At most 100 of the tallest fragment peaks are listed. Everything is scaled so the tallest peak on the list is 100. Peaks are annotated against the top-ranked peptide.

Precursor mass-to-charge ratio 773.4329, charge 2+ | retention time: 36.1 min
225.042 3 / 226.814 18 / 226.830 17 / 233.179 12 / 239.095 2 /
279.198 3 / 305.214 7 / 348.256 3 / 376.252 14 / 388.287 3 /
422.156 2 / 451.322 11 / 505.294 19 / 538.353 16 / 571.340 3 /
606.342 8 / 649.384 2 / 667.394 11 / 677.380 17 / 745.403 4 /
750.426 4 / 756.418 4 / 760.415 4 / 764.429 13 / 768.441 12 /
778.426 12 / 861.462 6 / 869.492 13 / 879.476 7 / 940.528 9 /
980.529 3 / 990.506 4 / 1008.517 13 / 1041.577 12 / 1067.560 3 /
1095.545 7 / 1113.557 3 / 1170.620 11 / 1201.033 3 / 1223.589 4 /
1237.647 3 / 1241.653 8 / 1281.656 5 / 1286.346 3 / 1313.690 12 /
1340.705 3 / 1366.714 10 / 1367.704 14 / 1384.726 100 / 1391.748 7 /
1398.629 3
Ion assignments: 451.322 y1 +K(tmtpro); 538.353 y2 +S; 667.394 y3 +E; 768.441 y4 +T; 869.492 y5 +T; 940.528 y6 +A; 1041.577 y7 +T; 1170.620 y8 +Q(deam); 376.252 b1 +(tmtpro)-A; 505.294 b2 +Q(deam); 606.342 b3 +T; 677.380 b4 +A; 778.426 b5 +T; 879.476 b6 +T; 1008.517 b7 +E; 1095.545 b8 +S; 649.384 y3-18; 750.426 y4-18; 760.415 b5-18; 861.462 b6-18; 990.506 b7-18; 348.256 a1; 980.529 a7; 1067.560 a8; 764.429 precursor-18^2; 305.214 tag ion
ID: (tmtpro)-AQ(deam)TATTESK(tmtpro), 0.99
PTMs: a TMTpro tag on the N-terminus, deamidation on Q2 and a TMTpro tag on K9
Precursor mass error: -2.0 ppm
Cleavages seen: 8 of 8
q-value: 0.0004
Observed mass: 1544.851 Da
Order not fixed by the main ion series: none

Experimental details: The protein sample was treated with trypsin for digestion. Instrument for these spectra: Orbitrap Fusion Lumos.